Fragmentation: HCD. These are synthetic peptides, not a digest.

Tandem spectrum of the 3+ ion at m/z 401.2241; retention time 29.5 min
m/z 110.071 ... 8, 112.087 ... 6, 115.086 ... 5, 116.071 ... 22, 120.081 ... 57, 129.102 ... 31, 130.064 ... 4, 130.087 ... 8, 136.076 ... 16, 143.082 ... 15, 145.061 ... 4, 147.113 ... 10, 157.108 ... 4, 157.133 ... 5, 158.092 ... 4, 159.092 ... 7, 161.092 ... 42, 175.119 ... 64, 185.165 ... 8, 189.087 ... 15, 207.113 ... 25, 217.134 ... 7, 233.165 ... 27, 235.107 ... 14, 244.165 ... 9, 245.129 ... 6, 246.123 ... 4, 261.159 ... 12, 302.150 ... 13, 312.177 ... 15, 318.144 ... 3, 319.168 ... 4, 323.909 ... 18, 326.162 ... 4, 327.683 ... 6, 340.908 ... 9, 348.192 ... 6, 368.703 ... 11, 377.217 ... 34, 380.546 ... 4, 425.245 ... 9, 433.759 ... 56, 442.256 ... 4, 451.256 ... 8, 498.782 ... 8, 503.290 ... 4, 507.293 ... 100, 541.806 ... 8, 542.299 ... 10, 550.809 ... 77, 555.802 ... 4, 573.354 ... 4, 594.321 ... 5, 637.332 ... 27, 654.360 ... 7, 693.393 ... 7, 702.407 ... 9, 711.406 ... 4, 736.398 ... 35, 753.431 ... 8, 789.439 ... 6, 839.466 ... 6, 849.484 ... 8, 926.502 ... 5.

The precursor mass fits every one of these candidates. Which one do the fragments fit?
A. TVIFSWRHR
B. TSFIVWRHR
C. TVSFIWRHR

Candidate B, TSFIVWRHR. b and y ions with a match: 5 for A, 10 for B and 5 for C.

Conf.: 99%
Assigned peaks: 110.071 -> immonium H | 112.087 -> immonium R-NH3 | 120.081 -> immonium F | 157.108 -> y1-H2O | 158.092 -> y1-NH3 | 159.092 -> immonium W | 161.092 -> a2 | 175.119 -> y1 | 189.087 -> b2 | 207.113 -> int SF-CO | 233.165 -> int FI-CO | 235.107 -> int SF | 261.159 -> int FI | 312.177 -> y2 | 318.144 -> b3-H2O | 319.168 -> y4-NH3 2+ | 327.683 -> y4 2+ | 348.192 -> int SFI | 368.703 -> y5-NH3 2+ | 377.217 -> y5 2+ | 425.245 -> y6-NH3 2+ | 433.759 -> y6 2+ | 442.256 -> int VWR | 451.256 -> y3-NH3 | 498.782 -> y7-NH3 2+ | 507.293 -> y7 2+ | 541.806 -> y8-H2O 2+ | 542.299 -> y8-NH3 2+ | 550.809 -> y8 2+ | 637.332 -> y4-NH3 | 654.360 -> y4 | 736.398 -> y5-NH3 | 753.431 -> y5 | 849.484 -> y6-NH3